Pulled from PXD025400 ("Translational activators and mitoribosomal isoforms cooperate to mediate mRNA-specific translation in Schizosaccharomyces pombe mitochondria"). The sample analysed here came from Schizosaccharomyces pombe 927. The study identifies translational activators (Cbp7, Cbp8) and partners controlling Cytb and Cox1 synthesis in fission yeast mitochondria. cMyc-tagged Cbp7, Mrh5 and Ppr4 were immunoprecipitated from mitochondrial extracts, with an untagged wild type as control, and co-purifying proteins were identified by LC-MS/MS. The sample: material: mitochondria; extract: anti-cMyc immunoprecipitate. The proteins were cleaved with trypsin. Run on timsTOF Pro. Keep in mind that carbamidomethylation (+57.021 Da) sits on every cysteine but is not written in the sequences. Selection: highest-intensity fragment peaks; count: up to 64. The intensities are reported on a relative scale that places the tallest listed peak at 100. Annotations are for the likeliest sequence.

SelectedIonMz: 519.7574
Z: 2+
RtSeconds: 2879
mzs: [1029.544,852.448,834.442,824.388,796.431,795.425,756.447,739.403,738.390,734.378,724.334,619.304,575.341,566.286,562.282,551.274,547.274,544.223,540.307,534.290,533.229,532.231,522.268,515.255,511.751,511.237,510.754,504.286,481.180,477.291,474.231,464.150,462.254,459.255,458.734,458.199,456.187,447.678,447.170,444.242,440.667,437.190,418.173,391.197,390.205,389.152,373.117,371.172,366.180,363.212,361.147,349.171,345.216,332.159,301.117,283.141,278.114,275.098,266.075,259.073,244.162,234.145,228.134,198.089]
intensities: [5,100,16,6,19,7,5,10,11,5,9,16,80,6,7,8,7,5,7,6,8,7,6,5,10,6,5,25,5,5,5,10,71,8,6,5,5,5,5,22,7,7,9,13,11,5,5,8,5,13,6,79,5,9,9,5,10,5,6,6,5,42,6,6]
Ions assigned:
ion	m/z
y2	234.15
y3	349.17
y4	462.25
y5	575.34
y7	795.43
y8	852.45
b4	301.12
y4-H2O	444.24
y8-H2O	834.44
parent-H2O++	510.75
parent-NH3++	511.24
int(GGY)	278.11
int(GGYL)	391.20
Peptide call: GEGGYLLN[+0.9840]SK (confidence 0.99)
Modified residues: deamidation on N8; Molecular formula: C45H71N11O17; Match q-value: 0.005; Residues the ladder does not order: G1-E2, S9-K10